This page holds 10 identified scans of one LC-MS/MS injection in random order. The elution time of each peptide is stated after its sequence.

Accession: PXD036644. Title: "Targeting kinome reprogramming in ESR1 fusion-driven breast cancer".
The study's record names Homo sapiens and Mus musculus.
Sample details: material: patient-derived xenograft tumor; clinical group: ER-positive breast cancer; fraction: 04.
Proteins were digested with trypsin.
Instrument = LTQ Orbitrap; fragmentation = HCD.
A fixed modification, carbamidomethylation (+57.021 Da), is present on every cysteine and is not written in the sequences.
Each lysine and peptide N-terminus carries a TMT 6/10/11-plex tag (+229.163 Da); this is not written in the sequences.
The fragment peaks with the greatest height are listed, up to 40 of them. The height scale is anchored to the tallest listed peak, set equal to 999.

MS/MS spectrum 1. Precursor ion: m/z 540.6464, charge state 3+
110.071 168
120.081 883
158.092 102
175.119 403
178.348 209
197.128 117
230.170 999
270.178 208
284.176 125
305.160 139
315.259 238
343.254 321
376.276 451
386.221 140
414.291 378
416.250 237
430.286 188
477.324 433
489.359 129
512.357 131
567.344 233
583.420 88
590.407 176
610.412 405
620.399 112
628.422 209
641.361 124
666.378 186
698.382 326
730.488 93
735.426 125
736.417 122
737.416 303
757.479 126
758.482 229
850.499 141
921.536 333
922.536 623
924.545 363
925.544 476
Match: WPQGFGQLTK [0.99]
Marked peaks: intact tag (230.170); Imm-F (120.081); y1 (376.276); y2 (477.324); b4 (698.382); b1 (416.250); y3 (590.407); y5-H2O (757.479); b3 (641.361)
Recorded at 75.7 min

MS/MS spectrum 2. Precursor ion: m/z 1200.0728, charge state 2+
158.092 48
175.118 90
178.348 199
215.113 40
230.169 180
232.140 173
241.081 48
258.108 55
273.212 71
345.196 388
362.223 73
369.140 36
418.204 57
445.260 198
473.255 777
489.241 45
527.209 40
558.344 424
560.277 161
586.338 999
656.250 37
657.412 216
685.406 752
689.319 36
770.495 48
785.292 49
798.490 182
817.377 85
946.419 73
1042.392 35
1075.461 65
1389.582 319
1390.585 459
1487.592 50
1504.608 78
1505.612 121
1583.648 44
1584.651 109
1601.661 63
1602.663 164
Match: DQLVIPDGQEEEQEAAGEGR [0.99]
Marked peaks: b3 (586.338); b2 (473.255); b4 (685.406); y13 isotope (1390.585); a3 (558.344); b1 (345.196); y13 (1389.582); a4 (657.412); a2 (445.260); b5 (798.490); intact tag (230.169); y2 (232.140); y6 (560.277); y14 isotope (1505.612); y1 (175.118); y8 (817.377); y14 (1504.608); y9 (946.419); y10 (1075.461); y15 (1601.661); y4 (418.204); QE internal (258.108); y14-NH3 (1487.592); y1-NH3 (158.092); a5 (770.495); y5 (489.241); y15-H2O (1583.648); y2-NH3 (215.113); PDGQE internal (527.209); PDGQEE internal (656.250); y7 (689.319)
Recorded at 55.5 min

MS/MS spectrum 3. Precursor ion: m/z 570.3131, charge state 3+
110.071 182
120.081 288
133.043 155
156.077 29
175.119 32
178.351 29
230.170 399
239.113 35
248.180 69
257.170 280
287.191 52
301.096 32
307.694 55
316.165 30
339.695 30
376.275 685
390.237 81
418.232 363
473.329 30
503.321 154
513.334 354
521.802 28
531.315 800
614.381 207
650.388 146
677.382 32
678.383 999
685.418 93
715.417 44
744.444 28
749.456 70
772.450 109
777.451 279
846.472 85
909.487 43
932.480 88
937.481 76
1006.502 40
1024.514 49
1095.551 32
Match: GMIFVCSATHK [0.99]
Marked peaks: b4 (678.383); b3 (531.315); y1 (376.275); intact tag (230.170); b2 (418.232); y2 (513.334); Imm-F (120.081); y2 2+ (257.170); b5 (777.451); y3 (614.381); Imm-H (110.071); Imm-C(cam) (133.043); a3 (503.321); a4 (650.388); y5 (772.450); y4 (685.418); y6 (932.480); a2 (390.237); b6 (937.481); a5 (749.456); y3 2+ (307.694); b1 (287.191); b7 (1024.514); a6 (909.487); b7-H2O (1006.502); TH internal (239.113); b8 (1095.551)
Recorded at 55.6 min

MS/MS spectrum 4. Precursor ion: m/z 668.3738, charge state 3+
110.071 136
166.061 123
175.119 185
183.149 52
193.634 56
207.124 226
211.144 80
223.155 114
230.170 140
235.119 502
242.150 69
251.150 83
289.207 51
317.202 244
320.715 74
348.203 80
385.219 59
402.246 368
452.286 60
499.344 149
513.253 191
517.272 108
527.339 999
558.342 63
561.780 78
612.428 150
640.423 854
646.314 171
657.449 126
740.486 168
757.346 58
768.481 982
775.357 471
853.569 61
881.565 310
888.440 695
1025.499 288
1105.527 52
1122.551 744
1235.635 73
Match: SPLLQLPHIEEDNLR [0.99]
Marked peaks: b3 (527.339); b5 (768.481); b4 (640.423); y9 (1122.551); y7 (888.440); PH internal (235.119); y6 (775.357); y3 (402.246); b6 (881.565); y8 (1025.499); b1 (317.202); PH-CO internal (207.124); y8 2+ (513.253); y1 (175.119); y5 (646.314); a5 (740.486); a4 (612.428); a3 (499.344); intact tag (230.170); Imm-H (110.071); HI-CO internal (223.155); y4 (517.272); HI internal (251.150); LPH internal (348.203); PL internal (211.144); y9 2+ (561.780); y10 (1235.635); LQ internal (242.150); b8 2+ (558.342); a6 (853.569); PLLQ internal (452.286); y3-NH3 (385.219); y6-H2O (757.346); y9-NH3 (1105.527); PL-CO internal (183.149); a1 (289.207)
Recorded at 77.0 min

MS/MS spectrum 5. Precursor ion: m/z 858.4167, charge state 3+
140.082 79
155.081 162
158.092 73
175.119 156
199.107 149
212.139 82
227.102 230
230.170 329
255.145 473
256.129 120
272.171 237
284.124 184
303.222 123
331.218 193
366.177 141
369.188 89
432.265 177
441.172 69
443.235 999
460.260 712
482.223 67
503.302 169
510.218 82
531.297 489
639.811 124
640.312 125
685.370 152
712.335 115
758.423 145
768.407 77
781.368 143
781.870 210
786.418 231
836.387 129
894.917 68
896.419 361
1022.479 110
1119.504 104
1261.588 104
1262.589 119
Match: TEAPGTPEGPEPERPSPGDGNPR [0.99]
Marked peaks: y4 (443.235); b2 (460.260); b3 (531.297); y2-NH3 (255.145); y9 (896.419); intact tag (230.170); y2 (272.171); b6 (786.418); PE internal (227.102); y15 2+ isotope (781.870); b1 (331.218); PEG internal (284.124); a2 (432.265); a3 (503.302); PG internal (155.081); y1 (175.119); b5 (685.370); TP internal (199.107); a6 (758.423); y15 2+ (781.368); y12 2+ isotope (640.312); y12 2+ (639.811); a1 (303.222); PGT internal (256.129); y12-NH3 isotope (1262.589); y7 (712.335); y12-NH3 (1261.588); y3-NH3 (369.188); PEGPE internal (510.218); b6-H2O (768.407); y1-NH3 (158.092); PGDGN internal (441.172); PGTPE internal (482.223)
Recorded at 33.5 min

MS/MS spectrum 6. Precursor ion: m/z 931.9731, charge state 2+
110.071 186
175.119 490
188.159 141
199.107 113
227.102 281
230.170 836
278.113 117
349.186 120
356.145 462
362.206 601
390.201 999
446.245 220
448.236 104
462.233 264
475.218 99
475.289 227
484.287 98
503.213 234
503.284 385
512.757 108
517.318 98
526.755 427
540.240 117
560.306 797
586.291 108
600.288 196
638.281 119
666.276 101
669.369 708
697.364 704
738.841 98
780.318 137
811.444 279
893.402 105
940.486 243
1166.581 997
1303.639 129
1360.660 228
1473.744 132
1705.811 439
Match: CLGHPEEFYNLVR [0.99]
Marked peaks: b1 (390.201); y9 (1166.581); intact tag (230.170); b3 (560.306); a4 (669.369); b4 (697.364); a1 (362.206); y1 (175.119); PEE internal (356.145); b7 2+ (526.755); b2 (503.284); PE internal (227.102); y6 (811.444); b6 2+ (462.233); y7 (940.486); PEEF internal (503.213); y11 (1360.660); a2 (475.289); b8 2+ (600.288); Imm-H (110.071); PEEFYN internal (780.318); y12 (1473.744); y10 (1303.639); YN internal (278.113); PE-CO internal (199.107); PEEFY internal (666.276); y4-NH3 (484.287); b10 2+ (738.841)
Recorded at 65.2 min

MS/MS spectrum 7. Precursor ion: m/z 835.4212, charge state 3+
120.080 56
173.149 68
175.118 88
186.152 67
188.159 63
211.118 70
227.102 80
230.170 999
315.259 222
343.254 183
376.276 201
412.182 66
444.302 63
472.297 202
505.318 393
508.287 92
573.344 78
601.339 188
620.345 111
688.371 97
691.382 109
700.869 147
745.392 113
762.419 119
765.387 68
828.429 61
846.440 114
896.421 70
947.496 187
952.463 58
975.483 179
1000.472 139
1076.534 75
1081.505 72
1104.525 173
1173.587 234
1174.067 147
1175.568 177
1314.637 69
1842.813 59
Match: IEESGTEEARPEGQAADEK [0.99]
Marked peaks: intact tag (230.170); y2 (505.318); y9 (1173.587); a1 (315.259); b2 (472.297); y1 (376.276); b3 (601.339); y7 (947.496); b1 (343.254); b7 (975.483); b9 (1175.568); b8 (1104.525); y11 2+ (700.869); b17 2+ (1000.472); y5 (762.419); b6 (846.440); b5 (745.392); y3 (620.345); y4 (691.382); b4 (688.371); PE internal (227.102); a3 (573.344); y8 (1076.534); y18 2+ (1081.505); b10-NH3 (1314.637); y12 2+ (765.387); PEGQ internal (412.182); a2 (444.302); b6-H2O (828.429); y16 2+ (952.463)
Recorded at 36.0 min

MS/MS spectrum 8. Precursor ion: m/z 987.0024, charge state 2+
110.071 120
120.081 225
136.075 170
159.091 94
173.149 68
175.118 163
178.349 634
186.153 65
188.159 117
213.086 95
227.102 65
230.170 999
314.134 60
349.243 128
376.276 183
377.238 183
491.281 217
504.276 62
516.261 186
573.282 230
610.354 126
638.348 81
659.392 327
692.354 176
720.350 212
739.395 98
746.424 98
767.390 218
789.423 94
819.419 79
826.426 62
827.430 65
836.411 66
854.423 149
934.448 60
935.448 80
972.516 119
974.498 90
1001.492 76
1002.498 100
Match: FNFESFPESPGEK [0.99]
Marked peaks: intact tag (230.170); y4 (659.392); Imm-F (120.081); b4 (767.390); b2 (491.281); b1 (377.238); y1 (376.276); b5 (854.423); a1 (349.243); a3 (610.354); y7 (972.516); a4 (739.395); y5 (746.424); b3 (638.348); b6 (1001.492); b5-H2O (836.411); a5 isotope (827.430); a5 (826.426); PES internal (314.134)
Looks chimeric with: NGDGFVDQDEYIADM[+15.9949]FSHEENGPEPDWVLSER/4 at m/z 986.44, with y1 (175.118); y4 (504.276); b3 (516.261); b4 (573.282); b5 (720.350); y6 (789.423); b6 (819.419); b7 (934.448)
Recorded at 77.5 min

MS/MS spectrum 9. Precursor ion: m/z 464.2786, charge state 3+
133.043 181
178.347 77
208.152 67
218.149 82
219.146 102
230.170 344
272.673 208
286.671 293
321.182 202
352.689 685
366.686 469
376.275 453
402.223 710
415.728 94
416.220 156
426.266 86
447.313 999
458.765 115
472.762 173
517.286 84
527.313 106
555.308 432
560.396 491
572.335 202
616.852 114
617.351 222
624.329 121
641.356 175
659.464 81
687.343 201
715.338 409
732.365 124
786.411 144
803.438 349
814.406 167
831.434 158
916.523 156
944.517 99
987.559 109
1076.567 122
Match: RGECVLAK [0.99]
Marked peaks: y2 (447.313); y3 (560.396); b4 2+ (366.686); y1 (376.275); b3-NH3 (555.308); b4-NH3 (715.338); a5 (803.438); intact tag (230.170); b3 2+ (286.671); b3 (572.335); Imm-C(cam) (133.043); b6 2+ (472.762); b5-NH3 (814.406); b5 (831.434); b5 2+ (416.220); a6 (916.523); b4 (732.365); b6 (944.517); b2-NH3 (426.266); y4 (659.464)
Recorded at 33.7 min

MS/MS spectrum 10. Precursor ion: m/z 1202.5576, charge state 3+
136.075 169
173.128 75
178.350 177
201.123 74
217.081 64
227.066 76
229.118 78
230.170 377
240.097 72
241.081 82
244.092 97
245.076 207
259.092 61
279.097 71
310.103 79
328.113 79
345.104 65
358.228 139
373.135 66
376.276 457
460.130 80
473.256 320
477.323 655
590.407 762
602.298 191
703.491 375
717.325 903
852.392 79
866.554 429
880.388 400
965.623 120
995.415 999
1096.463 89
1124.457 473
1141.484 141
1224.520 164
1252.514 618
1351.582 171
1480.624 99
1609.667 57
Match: QDEDYDEQVEESLQDEDDNDVYILTK [0.99]
Marked peaks: b6 (995.415); b4 (717.325); y3 (590.407); y2 (477.323); b8 (1252.514); b7 (1124.457); y1 (376.276); y5 (866.554); b5 (880.388); intact tag (230.170); y4 (703.491); b2 (473.256); DE internal (245.076); b3 (602.298); b9 (1351.582); Imm-Y (136.075); a8 (1224.520); b1 (358.228); y6 (965.623); b10 (1480.624); QD internal (244.092); a7 (1096.463); EE-H2O internal (241.081); DDND internal (460.130); a5 (852.392); VE internal (229.118); DE-H2O internal (227.066); SL-CO internal (173.128); SL internal (201.123); DY internal (279.097); DEQ internal (373.135); DDN internal (345.104); ES internal (217.081); EE internal (259.092); b11 (1609.667)
Recorded at 84.7 min